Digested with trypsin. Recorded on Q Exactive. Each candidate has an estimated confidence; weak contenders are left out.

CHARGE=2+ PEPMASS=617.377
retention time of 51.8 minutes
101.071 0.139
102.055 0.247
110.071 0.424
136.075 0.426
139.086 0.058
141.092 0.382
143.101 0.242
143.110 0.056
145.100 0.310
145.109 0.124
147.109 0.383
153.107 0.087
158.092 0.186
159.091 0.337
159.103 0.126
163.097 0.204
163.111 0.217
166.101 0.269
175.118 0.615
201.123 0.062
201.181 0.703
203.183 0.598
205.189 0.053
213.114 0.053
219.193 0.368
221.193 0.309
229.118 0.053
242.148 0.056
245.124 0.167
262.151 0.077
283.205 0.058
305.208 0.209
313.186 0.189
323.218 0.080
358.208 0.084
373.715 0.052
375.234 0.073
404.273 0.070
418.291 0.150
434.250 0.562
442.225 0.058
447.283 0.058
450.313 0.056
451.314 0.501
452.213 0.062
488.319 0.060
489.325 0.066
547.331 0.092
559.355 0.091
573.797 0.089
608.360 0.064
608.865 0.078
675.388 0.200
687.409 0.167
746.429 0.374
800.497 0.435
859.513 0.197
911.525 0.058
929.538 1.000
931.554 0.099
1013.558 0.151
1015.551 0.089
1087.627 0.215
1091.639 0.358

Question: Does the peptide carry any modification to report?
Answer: Yes. Modification(s): an iTRAQ 8-plex tag on the N-terminus.

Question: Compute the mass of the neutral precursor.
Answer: Subtract 1.00728 from the m/z and multiply the result by 2: 1232.739 Da.

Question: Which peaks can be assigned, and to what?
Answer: 175.118 [y1]; 262.151 [y2]; 375.234 [y3]; 488.319 [y4]; 559.355 [y5]; 687.409 [y6]; 800.497 [y7]; 434.250 [b1]; 547.331 [b2]; 675.388 [b3]; 746.429 [b4]; 859.513 [b5]; 158.092 [y1-NH3]; 245.124 [y2-NH3]; 358.208 [y3-NH3]; 608.360 [precursor-H2O 2+]; 608.865 [precursor-NH3 2+]; 313.186 [int(LQA)]; 101.071 [immonium Q]; 102.055 [immonium E]

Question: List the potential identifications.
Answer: (itraq8)-ELQALLSR
Posterior probability: 0.99

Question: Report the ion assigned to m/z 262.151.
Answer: You are looking at y2 at m/z 262.151, which corresponds to the last 2 residues (SR), charge 1+.

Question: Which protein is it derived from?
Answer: Intermediate filament protein B (T4A_2452, A0A0V1E950), residues 266 to 273 (not unique: other genes encoding it, 1).

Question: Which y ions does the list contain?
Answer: y1, y2, y3, y4, y5, y6 and y7.

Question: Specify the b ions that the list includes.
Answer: b1, b2, b3, b4 and b5.